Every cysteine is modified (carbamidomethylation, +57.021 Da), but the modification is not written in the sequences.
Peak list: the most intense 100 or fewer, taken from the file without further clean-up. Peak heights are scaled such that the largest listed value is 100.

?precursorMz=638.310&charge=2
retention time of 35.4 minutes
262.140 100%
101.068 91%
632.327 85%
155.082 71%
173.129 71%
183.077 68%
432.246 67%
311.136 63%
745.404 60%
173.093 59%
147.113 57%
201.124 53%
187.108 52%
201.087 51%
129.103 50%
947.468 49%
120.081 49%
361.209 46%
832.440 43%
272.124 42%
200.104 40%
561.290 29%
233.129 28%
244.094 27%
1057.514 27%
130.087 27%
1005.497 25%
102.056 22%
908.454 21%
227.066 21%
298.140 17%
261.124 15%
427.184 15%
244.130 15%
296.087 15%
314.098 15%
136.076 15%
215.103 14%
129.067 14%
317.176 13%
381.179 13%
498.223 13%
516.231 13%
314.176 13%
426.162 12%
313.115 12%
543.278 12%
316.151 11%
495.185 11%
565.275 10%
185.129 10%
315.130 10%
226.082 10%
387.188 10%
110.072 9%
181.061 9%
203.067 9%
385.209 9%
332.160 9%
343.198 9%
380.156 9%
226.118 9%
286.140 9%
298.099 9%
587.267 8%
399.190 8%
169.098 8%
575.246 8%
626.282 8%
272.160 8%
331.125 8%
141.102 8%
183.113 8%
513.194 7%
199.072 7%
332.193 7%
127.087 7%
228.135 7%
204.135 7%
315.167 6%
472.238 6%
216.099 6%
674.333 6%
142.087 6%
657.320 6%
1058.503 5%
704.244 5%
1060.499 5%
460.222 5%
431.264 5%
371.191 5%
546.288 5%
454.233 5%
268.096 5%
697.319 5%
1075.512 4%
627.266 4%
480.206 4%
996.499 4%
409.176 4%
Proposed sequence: EAQDSLAEAVDK
Est. probability: 0.99
Chemical formula: C52H86N14O23
Explained intensity: 67%
Bond coverage: 10 of 11
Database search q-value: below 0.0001
Protein: Formimidoylglutamase (hutG, A0AAE6M9M9)
Position in protein: 110-121
Neutral mass: 1274.605 Da
Ions assigned: 262.140 is y2 | 632.327 is y6 | 173.129 is int SL-CO | 183.077 is b2-H2O | 432.246 is y4 | 311.136 is b3-H2O | 745.404 is y7 | 173.093 is a2 | 147.113 is y1 | 201.124 is int SL | 187.108 is int VD-CO | 201.087 is b2 | 129.103 is y1-H2O | 947.468 is y9 | 361.209 is y3 | 832.440 is y8 | 272.124 is int AEA | 200.104 is int AQ | 561.290 is y5 | 244.094 is int QD | 1057.514 is y10-H2O | 130.087 is y1-NH3 | 102.056 is a1 | 298.140 is int DSL-H2O | 244.130 is y2-H2O | 215.103 is int VD | 426.162 is b4-H2O | 313.115 is int QDS-H2O | 543.278 is y5-H2O | 316.151 is int DSL | 565.275 is y11-NH3²⁺ | 185.129 is int LA | 315.130 is int AQD | 387.188 is int DSLA | 203.067 is int DS | 385.209 is int LAEA | 343.198 is y3-H2O | 286.140 is int AVD | 626.282 is b6-H2O | 272.160 is int SLA | 331.125 is int QDS | 183.113 is int SL-H2O | 513.194 is b5-H2O | 216.099 is int QD-CO | 1058.503 is y10-NH3 | 371.191 is int AEAV | 697.319 is b7-H2O | 627.266 is b6-NH3

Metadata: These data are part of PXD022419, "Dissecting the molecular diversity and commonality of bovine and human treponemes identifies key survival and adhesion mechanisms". The sample: material: cell pellet. Peptides were produced with trypsin as the protease. The data come from Q Exactive.